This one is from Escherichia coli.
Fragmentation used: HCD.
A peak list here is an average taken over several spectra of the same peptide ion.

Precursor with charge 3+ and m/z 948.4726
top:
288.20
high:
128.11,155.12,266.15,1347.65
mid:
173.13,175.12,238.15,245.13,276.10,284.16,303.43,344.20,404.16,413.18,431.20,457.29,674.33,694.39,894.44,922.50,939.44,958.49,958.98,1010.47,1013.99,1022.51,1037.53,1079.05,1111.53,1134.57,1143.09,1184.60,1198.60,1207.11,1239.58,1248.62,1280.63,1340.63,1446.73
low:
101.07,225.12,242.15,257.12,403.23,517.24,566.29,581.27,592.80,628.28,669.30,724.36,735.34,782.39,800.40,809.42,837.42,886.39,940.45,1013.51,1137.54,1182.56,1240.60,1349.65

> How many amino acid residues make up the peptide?
It contains 22 residues.

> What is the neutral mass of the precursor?
The value is 2842.396 Da, the product of (m/z − 1.00728) and 3.

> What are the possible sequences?
[+42.0106]-LQM[+15.9949]QQLQQNNIVYFDLDKYDIR
Probability: 99%

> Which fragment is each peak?
101.07,Imm-Q
128.11,a(1)
175.12,y(1)
242.15,internal QL
257.12,internal QQ
266.15,b(2)-H2O
276.10,internal QM[+15.9949]
284.16,b(2)
288.20,y(2)
403.23,y(3)
404.16,internal QM[+15.9949]Q
413.18,b(3)-H2O
431.20,b(3)
517.24,internal M[+15.9949]QQL
566.29,y(4)
592.80,y(9)²⁺
669.30,b(5)-H2O
674.33,y(10)²⁺
694.39,y(5)
782.39,b(6)-H2O
800.40,b(6)
809.42,y(6)
894.44,y(14)²⁺
922.50,y(7)
958.49,y(15)²⁺
958.98,y(15)²⁺ M+1
1013.51,y(16)-H2O²⁺
1013.99,y(16)-NH3²⁺
1022.51,y(16)²⁺
1037.53,y(8)
1079.05,y(17)²⁺
1134.57,y(18)-NH3²⁺
1143.09,y(18)²⁺
1184.60,y(9)
1198.60,y(19)-NH3²⁺
1207.11,y(19)²⁺
1248.62,y(20)-CH4SO²⁺
1280.63,y(20)²⁺
1347.65,y(10)
1446.73,y(11)

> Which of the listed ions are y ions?
y1, y2, y3, y4, y5, y6, y7, y8, y9, y10, y11, y14, y15, y16, y17, y18, y19 and y20.

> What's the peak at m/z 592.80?
m/z 592.80 is labelled y(9)²⁺, which refers to the last 9 residues (FDLDKYDIR), charge 2+.

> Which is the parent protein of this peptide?
Peptidoglycan-associated lipoprotein (pal, P0A912), residues 60 to 81.